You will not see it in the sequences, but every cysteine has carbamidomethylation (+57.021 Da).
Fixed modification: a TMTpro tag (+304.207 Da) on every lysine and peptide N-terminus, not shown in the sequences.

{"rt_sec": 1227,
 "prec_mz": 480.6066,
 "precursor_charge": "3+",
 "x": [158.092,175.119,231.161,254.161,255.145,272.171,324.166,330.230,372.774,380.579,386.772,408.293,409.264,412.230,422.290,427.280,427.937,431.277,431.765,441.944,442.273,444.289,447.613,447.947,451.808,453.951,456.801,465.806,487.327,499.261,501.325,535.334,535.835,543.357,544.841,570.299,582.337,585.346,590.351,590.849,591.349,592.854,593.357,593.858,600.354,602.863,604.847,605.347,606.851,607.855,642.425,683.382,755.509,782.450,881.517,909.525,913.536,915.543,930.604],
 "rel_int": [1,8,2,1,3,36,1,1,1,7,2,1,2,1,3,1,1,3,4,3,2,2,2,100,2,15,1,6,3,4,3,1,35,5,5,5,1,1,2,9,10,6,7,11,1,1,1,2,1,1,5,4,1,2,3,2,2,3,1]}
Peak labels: [(158.092, "y1-NH3"), (175.119, "y1"), (231.161, "b1^2"), (254.161, "y2-H2O"), (255.145, "y2-NH3"), (272.171, "y2"), (330.230, "b3^2"), (386.772, "b4^2"), (412.230, "y4-H3PO4"), (422.290, "b5^2"), (447.947, "prec-H3PO4^3"), (456.801, "b6-H2O^2"), (465.806, "b6^2"), (499.261, "y5-H3PO4"), (501.325, "b7^2"), (535.835, "b8-H3PO4^2"), (543.357, "b2-NH3"), (570.299, "y6-H3PO4"), (642.425, "b3-NH3"), (683.382, "y7-H3PO4"), (755.509, "b4-NH3"), (782.450, "y8-H3PO4"), (881.517, "y9-H3PO4"), (930.604, "b6")]
Best match: RVVLASAS(+79.97)PR
Probability correct: 99%
PTMs: phosphorylation on S8
Molecular formula: C53[13C]7H108N17[15N]2O19P
Intensity explained: 66%
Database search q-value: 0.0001
Source protein: Probable bifunctional dTTP/UTP pyrophosphatase/methyltransferase protein (ASMTL, O95671)
Protein positions: 14-23
Organism: Homo sapiens
Measured neutral mass: 1438.798 Da
Residues the ladder does not order: none

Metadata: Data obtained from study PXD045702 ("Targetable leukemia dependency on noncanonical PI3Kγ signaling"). Sample from Homo sapiens. Sample details: extract: phosphopeptide enrichment (Fe-NTA). The peptides come from proteins digested with trypsin. Acquisition: HCD on Orbitrap Fusion Lumos.